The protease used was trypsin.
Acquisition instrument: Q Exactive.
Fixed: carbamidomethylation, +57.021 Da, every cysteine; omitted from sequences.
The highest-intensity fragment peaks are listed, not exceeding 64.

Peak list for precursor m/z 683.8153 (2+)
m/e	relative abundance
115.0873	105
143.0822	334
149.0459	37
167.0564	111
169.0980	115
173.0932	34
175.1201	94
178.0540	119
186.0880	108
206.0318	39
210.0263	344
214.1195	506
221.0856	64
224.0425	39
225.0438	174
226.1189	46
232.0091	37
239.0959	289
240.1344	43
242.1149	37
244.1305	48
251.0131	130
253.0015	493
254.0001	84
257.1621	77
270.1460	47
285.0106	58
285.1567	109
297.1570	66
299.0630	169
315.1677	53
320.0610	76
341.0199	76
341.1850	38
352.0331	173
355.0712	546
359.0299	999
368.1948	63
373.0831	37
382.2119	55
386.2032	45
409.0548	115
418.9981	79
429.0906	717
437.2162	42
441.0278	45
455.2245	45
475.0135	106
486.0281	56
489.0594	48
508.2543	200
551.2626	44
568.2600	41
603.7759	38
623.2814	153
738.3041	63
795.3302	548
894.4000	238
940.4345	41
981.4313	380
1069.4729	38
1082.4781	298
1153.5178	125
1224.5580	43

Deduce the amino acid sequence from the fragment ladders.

A neutral mass of 1365.616 Da follows from the precursor at m/z 683.8153 with charge 2+.

Reading from the C-terminal end, the y series starts at water plus a proton (19.018):
y1 175.1201: +156.1023 = R
y ion 508.2543: +333.1342 = perhaps F + W, or M(+15.99) + W (order unknown)
y ion 623.2814: +115.0271 = D
y ion 738.3041: +115.0227 = D
y ion 795.3302: +57.0261 = G
y ion 894.4000: +99.0698 = V
y ion 981.4313: +87.0313 = S
y ion 1082.4781: +101.0468 = T
y ion 1153.5178: +71.0397 = A
y ion 1224.5580: +71.0402 = A
Step from the final y ion to the whole peptide (MH+): 142.07 = a mass that would fit A + A

Beginning at a proton (1.007), read the b ions from the N-terminus:
b2 143.0822: +142.0749 = a mass that would fit A + A
b3 214.1195: +71.0373 = A
b4 285.1567: +71.0372 = A
b5 386.2032: +101.0465 = T

Partial sequence: <142.0749>AATSVGDD<333.1342>R.

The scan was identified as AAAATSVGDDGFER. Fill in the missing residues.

142.0749 Da is AA, whose residues add up to 142.074.
333.1342 Da is GFE, whose residues add up to 333.132.
The peptide's calculated mass is 1365.616 Da.

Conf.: 99%
Ions assigned: {"115.0873": "a2", "143.0822": "b2", "175.1201": "y1", "214.1195": "b3", "226.1189": "internal AAT-H2O", "244.1305": "internal AAT", "257.1621": "a4", "285.1567": "b4", "315.1677": "internal AAAT", "368.1948": "b5-H2O", "386.2032": "b5", "455.2245": "b6-H2O", "508.2543": "y4", "568.2600": "y11-H2O++", "603.7759": "y12-H2O++", "623.2814": "y5", "738.3041": "y6", "795.3302": "y7", "894.4000": "y8", "981.4313": "y9", "1082.4781": "y10", "1153.5178": "y11", "1224.5580": "y12"}